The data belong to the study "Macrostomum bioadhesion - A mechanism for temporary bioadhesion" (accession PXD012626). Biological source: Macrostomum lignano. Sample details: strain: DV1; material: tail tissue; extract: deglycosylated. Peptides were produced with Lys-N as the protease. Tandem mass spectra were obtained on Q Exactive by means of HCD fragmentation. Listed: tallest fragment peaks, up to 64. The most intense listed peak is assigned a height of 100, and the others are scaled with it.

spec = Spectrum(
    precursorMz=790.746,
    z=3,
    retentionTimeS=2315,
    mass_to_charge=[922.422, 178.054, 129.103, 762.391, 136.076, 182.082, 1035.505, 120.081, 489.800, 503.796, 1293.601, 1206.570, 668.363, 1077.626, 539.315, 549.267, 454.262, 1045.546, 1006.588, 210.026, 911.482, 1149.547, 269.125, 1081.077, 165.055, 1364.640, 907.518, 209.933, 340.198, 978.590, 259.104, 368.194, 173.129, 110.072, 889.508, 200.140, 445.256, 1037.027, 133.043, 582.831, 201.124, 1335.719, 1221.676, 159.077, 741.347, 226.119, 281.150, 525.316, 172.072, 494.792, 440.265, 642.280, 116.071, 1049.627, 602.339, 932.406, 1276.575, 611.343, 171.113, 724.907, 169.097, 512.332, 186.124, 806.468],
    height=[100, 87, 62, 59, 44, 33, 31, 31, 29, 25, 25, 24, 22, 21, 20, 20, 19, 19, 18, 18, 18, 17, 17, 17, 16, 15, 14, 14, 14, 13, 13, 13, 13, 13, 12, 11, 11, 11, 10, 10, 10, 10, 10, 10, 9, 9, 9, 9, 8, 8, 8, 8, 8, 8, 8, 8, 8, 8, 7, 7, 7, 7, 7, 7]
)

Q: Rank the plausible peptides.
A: KNIRFFTVASGNLC(cam)GRPGNVY
Chance of being right: 99%
Alternative assignments: n/a

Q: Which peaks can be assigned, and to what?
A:
922.422 y8
762.391 y7
136.076 imm(Y)
182.082 y1
1035.505 y9
120.081 imm(F)
503.796 b8^2
1293.601 y12
1206.570 y11
668.363 b12^2
1077.626 b9
539.315 b9^2
549.267 y5
454.262 b7^2
1045.546 b19^2
1006.588 b8
911.482 b16^2
1149.547 y10
269.125 internal PGN
1364.640 y13
907.518 b7
978.590 a8
259.104 internal SGN
368.194 internal PGNV
173.129 internal TV-CO
889.508 b7-H2O
445.256 b7-H2O^2
1037.027 b19-NH3^2
133.043 imm(C(cam))
582.831 b10^2
201.124 internal TV
1335.719 b12
1221.676 b11
159.077 internal AS
226.119 b2-NH3
281.150 y2
172.072 internal GN
494.792 b8-H2O^2
1049.627 a9
602.339 b11-H2O^2
1276.575 y12-NH3
611.343 b11^2
171.113 internal VA
724.907 b13^2
512.332 b4
806.468 b6